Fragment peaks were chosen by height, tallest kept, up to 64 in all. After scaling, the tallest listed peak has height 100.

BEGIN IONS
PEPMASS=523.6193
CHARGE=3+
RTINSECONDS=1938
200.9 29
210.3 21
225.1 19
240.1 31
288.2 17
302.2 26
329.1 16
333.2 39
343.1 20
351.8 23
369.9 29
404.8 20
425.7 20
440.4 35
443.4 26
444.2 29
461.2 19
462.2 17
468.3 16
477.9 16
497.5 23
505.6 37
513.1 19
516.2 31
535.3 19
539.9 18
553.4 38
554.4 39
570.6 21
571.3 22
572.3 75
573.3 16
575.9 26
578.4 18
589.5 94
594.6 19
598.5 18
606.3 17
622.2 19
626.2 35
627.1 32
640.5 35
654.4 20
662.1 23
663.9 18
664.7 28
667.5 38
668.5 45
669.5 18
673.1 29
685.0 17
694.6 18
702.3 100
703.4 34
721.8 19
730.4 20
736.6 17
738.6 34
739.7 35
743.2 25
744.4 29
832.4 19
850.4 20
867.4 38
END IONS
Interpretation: [Gln->pyro-Glu]-QISKLNAEIQQWK
Posterior probability: 99%
Modified residues: cyclisation to pyroglutamate on the N-terminus | Formula: C71H113N19O21 | Monoisotopic mass: 1567.8358 Da | Precursor error: +0.1 ppm | Matched intensity: 31% | Protein match: Myosin-3 (myo-3, P12844) | Protein positions: 1373-1385 | Measured neutral mass: 1567.836 Da | Stretches of unproven order: Q1-I2, S3-K4, W12-K13
Assigned peaks: 333.2 y2; 461.2 y3; 589.5 y4; 702.3 y5; 673.1 y11²⁺; 225.1 b2; 440.4 b4; 553.4 b5; 667.5 b6; 738.6 b7; 369.9 b7²⁺; 867.4 b8; 703.4 y5 M+1

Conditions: Sample species: Caenorhabditis elegans. Sample conditions: strain: N2; genotype: wild type; material: whole worms; time: young adult; extract: amyloid enrichment (water-recovered, NaCl-precipitated insoluble fraction). Digestion was done with trypsin. Run on Orbitrap Fusion Lumos, fragmented with HCD. Expect fragment mass errors of up to 0.5 m/z.